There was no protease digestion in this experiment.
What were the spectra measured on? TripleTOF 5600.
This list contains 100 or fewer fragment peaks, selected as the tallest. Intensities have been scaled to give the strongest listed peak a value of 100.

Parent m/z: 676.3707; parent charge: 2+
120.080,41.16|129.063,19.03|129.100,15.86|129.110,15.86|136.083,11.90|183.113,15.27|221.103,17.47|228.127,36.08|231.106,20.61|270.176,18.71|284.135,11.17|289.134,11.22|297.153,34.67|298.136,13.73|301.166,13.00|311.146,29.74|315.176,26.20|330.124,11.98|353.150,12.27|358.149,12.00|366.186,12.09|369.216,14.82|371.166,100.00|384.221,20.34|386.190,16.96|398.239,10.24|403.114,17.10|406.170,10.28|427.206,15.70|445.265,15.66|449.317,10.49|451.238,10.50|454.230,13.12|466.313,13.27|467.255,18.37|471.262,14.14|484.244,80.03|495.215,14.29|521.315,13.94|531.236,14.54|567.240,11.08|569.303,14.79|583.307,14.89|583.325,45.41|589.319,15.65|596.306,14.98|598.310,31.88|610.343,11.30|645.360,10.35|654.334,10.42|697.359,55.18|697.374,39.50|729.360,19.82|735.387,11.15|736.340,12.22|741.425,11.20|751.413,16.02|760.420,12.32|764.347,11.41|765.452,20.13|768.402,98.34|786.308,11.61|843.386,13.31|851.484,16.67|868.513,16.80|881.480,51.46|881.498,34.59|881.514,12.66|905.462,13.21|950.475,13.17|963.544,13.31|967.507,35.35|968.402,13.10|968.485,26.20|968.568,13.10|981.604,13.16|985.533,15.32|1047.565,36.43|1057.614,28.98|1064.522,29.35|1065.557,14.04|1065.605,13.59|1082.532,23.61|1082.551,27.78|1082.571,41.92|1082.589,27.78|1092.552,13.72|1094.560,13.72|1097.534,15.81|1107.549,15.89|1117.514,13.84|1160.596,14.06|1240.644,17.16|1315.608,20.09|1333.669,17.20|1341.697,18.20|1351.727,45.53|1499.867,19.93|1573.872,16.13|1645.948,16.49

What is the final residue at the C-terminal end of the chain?
Histidine, symbol H.

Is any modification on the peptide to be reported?
No reportable modification.

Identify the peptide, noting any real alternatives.
GVLNSLANVLSQH
Certainty: almost certain

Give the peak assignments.
129.10: a2
270.18: b3
284.14: y2
353.15: y3-H2O
371.17: y3
384.22: b4
398.24: int LANV
454.23: b5-NH3
471.26: b5
484.24: y4
583.33: y5
589.32: y11-H2O++
598.31: y11++
697.36: y6
751.41: b8-H2O
768.40: y7
851.48: b9-NH3
868.51: b9
881.48: y8
950.48: y9-H2O
963.54: b10-H2O
968.49: y9
981.60: b10
1064.52: y10-H2O
1065.56: y10-NH3
1082.55: y10
1351.73: parent

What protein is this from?
HLA class II histocompatibility antigen, DM beta chain (HLA-DMB, P28068), residues 67 to 79.